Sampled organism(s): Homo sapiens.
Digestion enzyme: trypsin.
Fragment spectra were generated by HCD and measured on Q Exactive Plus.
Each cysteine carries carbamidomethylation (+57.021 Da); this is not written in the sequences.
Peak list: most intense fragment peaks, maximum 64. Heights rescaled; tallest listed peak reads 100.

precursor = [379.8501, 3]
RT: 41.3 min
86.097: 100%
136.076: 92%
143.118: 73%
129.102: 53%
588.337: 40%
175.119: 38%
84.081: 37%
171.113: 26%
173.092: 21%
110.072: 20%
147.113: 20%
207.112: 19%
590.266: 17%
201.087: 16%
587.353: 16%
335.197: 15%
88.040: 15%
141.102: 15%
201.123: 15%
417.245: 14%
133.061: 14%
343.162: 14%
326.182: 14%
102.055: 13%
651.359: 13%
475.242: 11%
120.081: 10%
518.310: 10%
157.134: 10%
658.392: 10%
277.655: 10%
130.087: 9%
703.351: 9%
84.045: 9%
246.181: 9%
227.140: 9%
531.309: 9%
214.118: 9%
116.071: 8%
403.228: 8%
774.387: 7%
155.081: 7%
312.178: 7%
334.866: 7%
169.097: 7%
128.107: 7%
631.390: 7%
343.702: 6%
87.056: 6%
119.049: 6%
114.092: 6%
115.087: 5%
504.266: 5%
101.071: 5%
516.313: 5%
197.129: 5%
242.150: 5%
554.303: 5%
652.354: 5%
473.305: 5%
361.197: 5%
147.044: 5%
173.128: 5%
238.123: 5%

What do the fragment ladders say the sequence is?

Given a precursor m/z of 379.8501 and a charge of 3+, the neutral mass equals 1136.528 Da.

y ladder as read from the C-terminus, with water plus a proton (19.018) as the base:
y1 175.119: +156.101 = R
y2 312.178: +137.059 = H
y3 475.242: +163.064 = Y
y4 590.266: +115.024 = D
y5 703.351: +113.085 = L/I
y6 774.387: +71.036 = A
From the last y ion to the intact peptide (MH+): 363.15 = a gap of unknown composition

Result: {363.15}ALDYHR, incomplete where a mass is shown. Leu and Ile weigh the same, so both are written L.

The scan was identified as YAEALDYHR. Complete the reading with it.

YAE weighs 363.143, for the gap of 363.15.
Its calculated mass is 1136.525 Da, and the precursor gives 1136.528.

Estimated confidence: near certain, 99%
Labelled peaks:
84.045  immonium E-H2O
86.097  immonium L/I
88.040  immonium D
102.055  immonium E
110.072  immonium H
136.076  immonium Y
175.119  y1
207.112  a2
238.123  y3 2+
312.178  y2
475.242  y3
590.266  y4
703.351  y5
774.387  y6